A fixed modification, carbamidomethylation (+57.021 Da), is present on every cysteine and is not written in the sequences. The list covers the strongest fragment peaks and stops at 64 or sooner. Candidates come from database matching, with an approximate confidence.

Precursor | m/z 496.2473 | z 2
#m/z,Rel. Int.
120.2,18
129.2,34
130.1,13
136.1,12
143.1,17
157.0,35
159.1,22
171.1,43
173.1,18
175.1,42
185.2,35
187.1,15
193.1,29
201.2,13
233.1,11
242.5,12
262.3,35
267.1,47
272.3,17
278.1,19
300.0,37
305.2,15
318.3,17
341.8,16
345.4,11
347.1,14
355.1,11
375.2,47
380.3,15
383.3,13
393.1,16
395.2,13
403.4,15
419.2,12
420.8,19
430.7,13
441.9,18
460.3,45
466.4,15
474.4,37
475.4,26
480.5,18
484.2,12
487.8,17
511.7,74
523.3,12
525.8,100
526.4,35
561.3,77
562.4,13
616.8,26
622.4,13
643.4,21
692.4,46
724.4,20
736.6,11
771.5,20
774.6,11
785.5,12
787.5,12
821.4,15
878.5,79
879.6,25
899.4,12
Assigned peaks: 143.1 -> a2 | 171.1 -> b2 | 175.1 -> y1 | 403.4 -> y3 | 460.3 -> y4 | 561.3 -> y5 | 562.4 -> y5 13C | 692.4 -> y6 | 821.4 -> y7 | 878.5 -> y8 | 879.6 -> y8 13C
What it could be:
#1 IGEMTGLDR (near certain)
PTMs: none | Molecular formula: C40H70N12O15S | Calculated mass: 990.4804 Da | Mass error: -0.4 ppm | Matched intensity: 26% | Cleavages seen: 7 of 8 | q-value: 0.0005 | Measured neutral mass: 990.480 Da | Residues whose order the peaks leave open: L7-D8

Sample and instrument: Derived from Methylorubrum extorquens PA1. Recorded for this sample: strain: PA1; material: bacterial cells. For digestion, trypsin was used. Precursors were fragmented using HCD; instrument: Orbitrap Fusion. Low-resolution MS/MS; allow 0.5 m/z on fragment masses.